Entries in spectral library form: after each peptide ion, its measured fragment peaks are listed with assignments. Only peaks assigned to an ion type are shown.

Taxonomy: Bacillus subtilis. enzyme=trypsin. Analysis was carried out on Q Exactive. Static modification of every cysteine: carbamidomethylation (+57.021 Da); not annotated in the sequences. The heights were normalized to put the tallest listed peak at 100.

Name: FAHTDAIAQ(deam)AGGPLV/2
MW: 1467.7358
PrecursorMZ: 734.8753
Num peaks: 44
110.071 11 Imm-H
120.081 18 Imm-F
127.086 4 internal-GP-CO
155.082 26 internal-GP
173.092 14 internal-AQ(deam)-CO
183.149 66 internal-PL-CO
185.127 4 internal-AI
189.087 5 internal-TD-CO
201.086 5 internal-AQ(deam)
211.142 55 internal-PL
212.103 32 internal-GGP
213.158 4 y2-H2O
217.082 5 internal-TD
231.170 7 y2
268.164 20 internal-GPL
272.122 4 internal-AQ(deam)A
325.183 16 internal-GGPL
328.220 66 y3
356.171 12 b3
385.242 7 y4
442.265 4 y5
457.217 4 b4
478.720 11 b9(2+)
513.294 12 y6
514.244 4 b10(2+)
542.755 4 b11(2+)
554.232 4 b5-H2O
571.261 5 b12(2+)
572.247 14 b5
625.271 7 b6-H2O
643.284 44 b6
728.366 14 a7
738.350 15 b7-H2O
756.358 55 b7
809.380 6 b8-H2O
938.425 6 b9-H2O
956.442 39 b9
1027.480 26 b10
1066.504 6 b11-H2O
1084.505 25 b11
1096.565 33 y12-NH3
1113.530 5 a12
1123.501 17 b12-H2O
1141.514 100 b12
Conf.: 0.99

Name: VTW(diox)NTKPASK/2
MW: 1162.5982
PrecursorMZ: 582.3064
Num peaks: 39
129.102 49 y1-H2O
130.086 19 y1-NH3
147.113 37 y1
173.128 60 a2
183.113 15 b2-H2O
201.124 45 b2
216.096 3 internal-NT
216.133 9 y2-H2O
230.150 4 internal-TK
234.145 25 y2
256.130 5 internal-PAS
305.181 10 y3
333.119 4 internal-W(diox)N
384.226 5 y4-H2O
401.177 11 b3-H2O
402.231 100 y4
419.186 5 b3
434.165 17 internal-TW(diox)N
473.244 3 y8-H2O(2+)
473.732 15 y8-NH3(2+)
482.248 24 y8(2+)
523.765 19 y9-H2O(2+)
524.255 13 y9-NH3(2+)
530.331 23 y5
532.771 97 y9(2+)
535.218 5 internal-TW(diox)NT
573.300 13 parent-H2O(2+)
573.798 17 parent-NH3(2+)
613.372 3 y6-H2O
631.372 21 y6
634.281 11 b5
727.416 3 y7-H2O
728.385 10 y7-NH3
745.430 42 y7
945.473 4 y8-H2O
946.476 24 y8-NH3
963.491 45 y8
1047.501 4 y9-NH3
1064.538 24 y9
Conf.: 0.90

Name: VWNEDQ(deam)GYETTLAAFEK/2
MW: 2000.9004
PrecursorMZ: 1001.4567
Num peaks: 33
120.081 19 Imm-F
129.102 25 y1-H2O
136.076 6 Imm-Y
147.113 32 y1
159.090 34 Imm-W
216.096 10 internal-NE-CO
226.081 6 internal-NE-H2O
244.090 46 internal-NE
258.161 84 a2
276.156 23 y2
286.154 100 b2
301.130 24 internal-WN
359.116 19 internal-NED
400.197 43 b3
423.221 46 y3
430.167 8 internal-WNE
494.262 49 y4
529.243 8 b4
547.280 7 y5-H2O
565.298 57 y5
644.261 8 b5
678.382 28 y6
779.419 23 y7
858.872 7 y15(2+)
880.473 47 y8
1009.500 48 y9
1172.560 23 y10
1229.612 97 y11
1340.637 8 y12-H2O
1358.665 61 y12
1473.650 48 y13
1602.702 26 y14
1716.752 50 y15
Conf.: 0.95

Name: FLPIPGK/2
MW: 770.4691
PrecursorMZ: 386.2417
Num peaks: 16
120.081 71 Imm-F
129.102 10 y1-H2O
130.086 2 y1-NH3
147.113 10 y1
155.081 1 internal-PG
183.148 15 internal-LP-CO
186.123 1 y2-H2O
204.133 9 y2
211.145 6 internal-LP
233.163 50 a2
256.164 8 y5(2+)
261.160 6 b2
283.178 4 y3-H2O
301.184 100 y3
414.271 2 y4
511.324 13 y5
Conf.: 0.98

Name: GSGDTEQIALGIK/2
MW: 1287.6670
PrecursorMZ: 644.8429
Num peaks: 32
102.055 6 Imm-E
117.065 31 a2
127.049 20 b2-H2O
129.102 80 y1-H2O
130.086 50 y1-NH3
145.059 60 b2
147.113 100 y1
184.071 43 b3-H2O
202.082 5 b3
242.148 8 internal-ALG
260.198 20 y2
299.098 5 b4-H2O
317.110 26 b4
317.217 72 y3
359.154 6 internal-TEQ
400.142 8 b5-H2O
403.143 5 internal-GDTE
418.153 6 b5
430.304 44 y4
501.338 81 y5
529.196 17 b6-H2O
535.288 8 y10-H2O(2+)
563.810 16 y11-H2O(2+)
614.425 59 y6
635.829 21 parent-H2O(2+)
657.251 6 b7-H2O
725.447 24 y7-NH3
742.479 59 y7
871.521 77 y8
972.575 54 y9
1087.591 9 y10
1144.618 20 y11
Conf.: 0.99